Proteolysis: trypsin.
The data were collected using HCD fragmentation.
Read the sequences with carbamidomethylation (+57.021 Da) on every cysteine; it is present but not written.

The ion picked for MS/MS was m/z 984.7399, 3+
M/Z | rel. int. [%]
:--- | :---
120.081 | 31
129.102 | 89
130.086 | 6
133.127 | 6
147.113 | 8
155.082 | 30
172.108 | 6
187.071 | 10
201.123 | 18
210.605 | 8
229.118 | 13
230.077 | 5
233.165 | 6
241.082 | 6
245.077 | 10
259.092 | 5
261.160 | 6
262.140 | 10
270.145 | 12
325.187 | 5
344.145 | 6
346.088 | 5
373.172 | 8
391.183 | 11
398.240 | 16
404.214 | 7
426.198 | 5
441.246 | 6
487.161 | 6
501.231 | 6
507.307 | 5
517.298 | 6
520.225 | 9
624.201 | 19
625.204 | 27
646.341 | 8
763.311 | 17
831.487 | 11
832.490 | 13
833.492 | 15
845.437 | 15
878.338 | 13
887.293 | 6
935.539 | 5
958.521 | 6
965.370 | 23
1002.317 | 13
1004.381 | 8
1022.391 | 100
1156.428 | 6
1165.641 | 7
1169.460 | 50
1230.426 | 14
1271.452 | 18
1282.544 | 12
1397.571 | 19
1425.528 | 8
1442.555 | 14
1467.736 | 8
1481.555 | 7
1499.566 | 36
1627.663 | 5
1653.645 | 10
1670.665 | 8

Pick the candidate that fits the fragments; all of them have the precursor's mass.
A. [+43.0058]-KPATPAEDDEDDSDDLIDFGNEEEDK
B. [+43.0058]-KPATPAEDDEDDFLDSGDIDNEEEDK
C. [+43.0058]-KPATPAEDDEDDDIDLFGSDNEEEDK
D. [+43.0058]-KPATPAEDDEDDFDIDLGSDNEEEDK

Option C: [+43.0058]-KPATPAEDDEDDDIDLFGSDNEEEDK.

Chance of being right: 99%
Interpreted peaks: 120.081 -> immonium F, 129.102 -> y(1)-H2O, 130.086 -> y(1)-NH3, 147.113 -> y(1), 172.108 -> b(1), 201.123 -> int DI-CO, 229.118 -> int DI, 230.077 -> int DN, 233.165 -> int LF-CO, 241.082 -> int EE-H2O, 245.077 -> int ED, 259.092 -> int EE, 261.160 -> int LF, 262.140 -> y(2), 270.145 -> int PAT, 344.145 -> int DDI, 346.088 -> int DDD, 373.172 -> y(3)-H2O, 391.183 -> y(3), 441.246 -> b(4), 520.225 -> y(4), 763.311 -> y(6), 878.338 -> y(7), 965.370 -> y(8), 1004.381 -> y(9)-H2O, 1022.391 -> y(9), 1169.460 -> y(10), 1282.544 -> y(11), 1397.571 -> y(12), 1425.528 -> b(13)-NH3, 1442.555 -> b(13), 1653.645 -> b(15)-NH3, 1670.665 -> b(15)